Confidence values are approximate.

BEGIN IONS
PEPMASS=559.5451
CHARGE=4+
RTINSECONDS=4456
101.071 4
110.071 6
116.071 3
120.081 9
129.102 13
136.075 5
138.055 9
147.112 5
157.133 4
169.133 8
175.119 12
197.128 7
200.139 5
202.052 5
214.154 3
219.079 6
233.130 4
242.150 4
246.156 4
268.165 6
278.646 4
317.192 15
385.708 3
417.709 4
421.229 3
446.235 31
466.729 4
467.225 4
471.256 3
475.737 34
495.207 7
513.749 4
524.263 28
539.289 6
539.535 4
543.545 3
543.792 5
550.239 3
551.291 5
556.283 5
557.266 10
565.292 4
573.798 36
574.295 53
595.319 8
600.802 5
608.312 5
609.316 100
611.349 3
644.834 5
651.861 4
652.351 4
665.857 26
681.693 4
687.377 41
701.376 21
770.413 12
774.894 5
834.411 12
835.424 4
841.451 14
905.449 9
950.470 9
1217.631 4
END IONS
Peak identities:
175.119  y1
246.156  y2
317.192  y3
446.235  y4
574.295  y5
687.377  y6
834.411  y7
417.709  y7(2+)
905.449  y8
471.256  b5
608.312  b6
950.470  b9
475.737  b9(2+)
524.263  b10(2+)
573.798  b11(2+)
1217.631  b12
609.316  b12(2+)
665.857  b13(2+)
701.376  b14(2+)
774.894  b15(2+)
556.283  y5-18
557.266  y5-17
278.646  y5-18(2+)
770.413  y7-64
385.708  y7-64(2+)
841.451  y8-64
466.729  b9-18(2+)
467.225  b9-17(2+)
600.802  b12-17(2+)
543.545  precursor-64(4+)
169.133  internal PV-28
197.128  internal PV
214.154  internal LQ-28
219.079  internal AM[Oxidation]
242.150  internal LQ
268.165  internal PVA
101.071  Q immonium
110.071  H immonium
543.792  precursor-64(4+) isotope
Interpretation: KGGEVHLNDPVAIAM[Oxidation]LQEAAR
ID confidence: secure
Modifications: oxidation on M15
Elemental formula: C95H159N29O31S
Theoretical neutral mass: 2234.1478 Da
Intensity explained: 81%
Bonds covered: 14 of 20
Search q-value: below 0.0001

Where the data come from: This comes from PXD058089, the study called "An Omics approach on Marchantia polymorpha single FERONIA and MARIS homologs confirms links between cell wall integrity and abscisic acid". Source organism: Marchantia polymorpha. Experimental condition: run type: fraction series; material: thallus with rhizoids; pooled conditions: Tak-1, Tak-2, Mpfer-1, Mpmri-1; extract: strong cation exchange fractionation; fraction: SCX fraction 8. The enzyme used for digestion was trypsin. How were the spectra acquired? On Q Exactive Plus, using HCD.